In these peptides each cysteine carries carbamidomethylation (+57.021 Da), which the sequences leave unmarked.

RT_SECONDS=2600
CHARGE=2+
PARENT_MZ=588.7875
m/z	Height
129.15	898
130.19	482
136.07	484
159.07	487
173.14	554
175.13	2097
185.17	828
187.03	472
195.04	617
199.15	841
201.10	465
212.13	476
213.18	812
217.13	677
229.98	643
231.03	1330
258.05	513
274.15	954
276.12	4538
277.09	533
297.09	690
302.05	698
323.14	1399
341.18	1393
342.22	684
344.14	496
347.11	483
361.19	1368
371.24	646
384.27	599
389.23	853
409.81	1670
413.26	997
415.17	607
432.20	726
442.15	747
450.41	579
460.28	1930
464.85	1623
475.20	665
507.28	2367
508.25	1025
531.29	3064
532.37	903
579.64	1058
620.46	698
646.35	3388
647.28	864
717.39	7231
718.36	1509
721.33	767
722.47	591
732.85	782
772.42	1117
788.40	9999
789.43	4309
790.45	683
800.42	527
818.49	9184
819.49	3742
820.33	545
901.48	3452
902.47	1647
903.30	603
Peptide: SGMLAADAVADR (0.99)
Elemental formula: C47H81N15O18S
Calculated mass: 1175.5605 Da
Error: -0.0 ppm
Intensity explained: 51%
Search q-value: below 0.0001
Precursor neutral mass: 1175.560 Da
Order not fixed by the main ion series: S1-M3, D7-V9, A10-D11
Ion assignments: 788.40 -> y8, 717.39 -> y7, 276.12 -> b3, 789.43 -> y8 isotope, 901.48 -> y9, 646.35 -> y6, 531.29 -> y5 or b6, 175.13 -> y1, 460.28 -> y4 or b5, 902.47 -> y9 isotope, 718.36 -> y7 isotope, 361.19 -> y3, 579.64 -> prec-18^2+, 647.28 -> y6 isotope, 389.23 -> b4, 432.20 -> a5, 371.24 -> b4-18, 258.05 -> b3-18, 344.14 -> y3-17

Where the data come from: Protease for the digest: trypsin. Setup: Orbitrap Fusion, HCD. MS2 resolution: low (0.5 m/z tolerance).